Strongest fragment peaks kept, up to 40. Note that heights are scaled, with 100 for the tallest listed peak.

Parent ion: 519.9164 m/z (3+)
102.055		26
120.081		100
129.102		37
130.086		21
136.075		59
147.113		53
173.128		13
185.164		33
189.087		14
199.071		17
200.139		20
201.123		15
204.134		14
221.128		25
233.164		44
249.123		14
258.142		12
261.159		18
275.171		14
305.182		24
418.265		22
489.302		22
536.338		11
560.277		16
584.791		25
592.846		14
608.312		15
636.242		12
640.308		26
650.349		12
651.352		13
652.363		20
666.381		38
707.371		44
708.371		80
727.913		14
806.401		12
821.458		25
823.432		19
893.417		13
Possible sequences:
- TFEEEVGNYALTGK (99%)
Modified residues: none
Intensity explained: 47%
Stretches of unproven order: T1-F2, E3-V6, G7-N8
Annotated peaks: 147.113 y1, 204.134 y2, 305.182 y3, 418.265 y4, 489.302 y5, 652.363 y6, 823.432 y8, 249.123 b2, 129.102 y1-18, 130.086 y1-17, 201.123 y4-17^2, 806.401 y8-17, 221.128 a2, 102.055 imm E, 120.081 imm F, 136.075 imm Y

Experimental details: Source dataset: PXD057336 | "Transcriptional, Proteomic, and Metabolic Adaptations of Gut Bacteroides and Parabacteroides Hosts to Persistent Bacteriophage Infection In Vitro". enzyme=trypsin. Data were collected with HCD fragmentation on Orbitrap Exploris 480.